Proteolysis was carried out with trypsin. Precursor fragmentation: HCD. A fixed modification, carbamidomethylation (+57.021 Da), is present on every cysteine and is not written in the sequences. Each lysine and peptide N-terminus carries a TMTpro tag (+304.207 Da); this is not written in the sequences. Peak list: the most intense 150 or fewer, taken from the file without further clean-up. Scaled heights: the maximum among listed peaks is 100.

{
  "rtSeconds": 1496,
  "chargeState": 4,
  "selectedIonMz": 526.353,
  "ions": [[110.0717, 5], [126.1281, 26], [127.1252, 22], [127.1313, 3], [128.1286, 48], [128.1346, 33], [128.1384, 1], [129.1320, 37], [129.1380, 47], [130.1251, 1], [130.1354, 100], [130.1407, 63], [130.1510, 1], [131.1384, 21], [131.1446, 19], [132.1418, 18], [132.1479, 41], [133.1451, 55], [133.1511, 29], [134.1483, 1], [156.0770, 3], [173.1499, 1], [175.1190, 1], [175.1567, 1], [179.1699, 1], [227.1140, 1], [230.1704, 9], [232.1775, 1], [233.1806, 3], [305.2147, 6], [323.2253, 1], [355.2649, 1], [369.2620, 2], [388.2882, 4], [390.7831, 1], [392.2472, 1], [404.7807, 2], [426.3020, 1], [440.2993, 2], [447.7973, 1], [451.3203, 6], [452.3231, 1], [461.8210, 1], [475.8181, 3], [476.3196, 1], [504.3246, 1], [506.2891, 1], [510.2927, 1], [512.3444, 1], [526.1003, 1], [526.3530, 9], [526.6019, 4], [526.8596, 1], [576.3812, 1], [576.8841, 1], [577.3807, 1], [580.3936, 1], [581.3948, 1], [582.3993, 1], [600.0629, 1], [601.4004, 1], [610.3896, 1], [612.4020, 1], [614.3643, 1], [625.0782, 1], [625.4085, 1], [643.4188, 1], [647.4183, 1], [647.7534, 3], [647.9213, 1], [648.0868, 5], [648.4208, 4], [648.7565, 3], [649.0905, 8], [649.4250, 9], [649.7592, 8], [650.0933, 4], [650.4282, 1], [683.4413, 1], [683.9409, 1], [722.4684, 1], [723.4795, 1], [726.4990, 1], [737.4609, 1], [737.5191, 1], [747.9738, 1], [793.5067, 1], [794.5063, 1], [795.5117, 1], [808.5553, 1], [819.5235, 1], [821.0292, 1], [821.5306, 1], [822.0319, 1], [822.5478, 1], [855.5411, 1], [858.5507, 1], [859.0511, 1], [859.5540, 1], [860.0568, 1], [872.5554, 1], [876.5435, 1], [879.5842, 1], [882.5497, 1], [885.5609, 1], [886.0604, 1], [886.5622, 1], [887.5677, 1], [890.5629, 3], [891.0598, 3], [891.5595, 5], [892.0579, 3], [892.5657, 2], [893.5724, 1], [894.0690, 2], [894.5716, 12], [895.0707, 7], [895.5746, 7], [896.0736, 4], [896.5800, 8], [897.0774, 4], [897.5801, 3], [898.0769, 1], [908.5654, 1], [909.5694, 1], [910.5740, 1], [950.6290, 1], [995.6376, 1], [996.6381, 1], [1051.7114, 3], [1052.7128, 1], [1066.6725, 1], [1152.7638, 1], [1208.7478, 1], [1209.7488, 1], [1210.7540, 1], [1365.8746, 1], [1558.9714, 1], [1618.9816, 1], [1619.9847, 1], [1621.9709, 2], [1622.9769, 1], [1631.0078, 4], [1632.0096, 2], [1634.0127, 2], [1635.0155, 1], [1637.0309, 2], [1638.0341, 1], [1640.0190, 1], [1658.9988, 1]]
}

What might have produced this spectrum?
1. KAAATPAKK: 99%

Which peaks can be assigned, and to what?
451.3203: y1
1051.7114: y4
1152.7638: y5
576.8841: y5^2
612.4020: y6^2
647.9213: y7^2
1365.8746: y8
683.4413: y8^2
737.5191: b1
369.2620: b1^2
808.5553: b2
404.7807: b2^2
879.5842: b3
440.2993: b3^2
950.6290: b4
475.8181: b4^2
610.3896: b7^2
526.3530: parent^4
305.2147: whole tag
126.1281: tag reporter
127.1252: tag reporter
127.1313: tag reporter
128.1286: tag reporter
128.1346: tag reporter
128.1384: tag reporter
129.1320: tag reporter
129.1380: tag reporter
130.1354: tag reporter
130.1407: tag reporter
131.1384: tag reporter
131.1446: tag reporter
132.1418: tag reporter
132.1479: tag reporter
133.1451: tag reporter
133.1511: tag reporter
134.1483: tag reporter
452.3231: y1 M+1
476.3196: b4^2 M+1
526.6019: parent^4 M+1
577.3807: y5^2 M+1
683.9409: y8^2 M+1
1052.7128: y4 M+1

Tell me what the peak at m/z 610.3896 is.
m/z 610.3896 corresponds to b7^2, i.e. the first 7 residues (KAAATPA), charge 2+.

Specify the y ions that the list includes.
y1, y4, y5, y6, y7 and y8.